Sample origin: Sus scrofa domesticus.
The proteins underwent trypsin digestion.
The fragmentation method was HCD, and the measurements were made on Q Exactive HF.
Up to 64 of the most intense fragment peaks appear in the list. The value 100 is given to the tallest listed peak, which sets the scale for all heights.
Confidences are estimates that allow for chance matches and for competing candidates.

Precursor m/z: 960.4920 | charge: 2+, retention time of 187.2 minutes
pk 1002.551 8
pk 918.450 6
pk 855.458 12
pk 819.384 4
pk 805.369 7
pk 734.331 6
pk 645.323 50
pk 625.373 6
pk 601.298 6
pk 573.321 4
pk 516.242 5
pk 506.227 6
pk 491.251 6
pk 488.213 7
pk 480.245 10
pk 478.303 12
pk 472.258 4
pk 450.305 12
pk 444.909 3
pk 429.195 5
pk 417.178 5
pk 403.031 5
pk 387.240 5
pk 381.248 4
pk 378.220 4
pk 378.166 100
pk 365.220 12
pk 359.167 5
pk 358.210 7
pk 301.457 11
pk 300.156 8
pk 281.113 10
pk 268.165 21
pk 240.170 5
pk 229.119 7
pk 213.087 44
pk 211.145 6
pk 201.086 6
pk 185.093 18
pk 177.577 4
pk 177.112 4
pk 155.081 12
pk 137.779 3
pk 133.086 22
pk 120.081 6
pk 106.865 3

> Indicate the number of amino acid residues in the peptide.
Length: 18 residues.

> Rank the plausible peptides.
1) AEVESFAALFPLPGLPDF - 0.99

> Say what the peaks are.
y2 = 281.113; y3 = 378.166; y4 = 491.251; y6 = 645.323; y8 = 855.458; b2 = 201.086; b3 = 300.156; b4 = 429.195; b7 = 734.331; b8 = 805.369; b9 = 918.450; internal PG = 155.081; internal PD-CO = 185.093; internal PL = 211.145; internal PD = 213.087; internal EV = 229.119; internal LPG = 268.165; internal LFP = 358.210; internal PLPG = 365.220; internal LPGL = 381.248; internal PLPGL = 478.303; internal PGLPD = 480.245; immonium F = 120.081

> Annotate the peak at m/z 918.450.
The peak at m/z 918.450 belongs to b9, i.e. the first 9 residues (AEVESFAAL), charge 1+.

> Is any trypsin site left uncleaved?
No.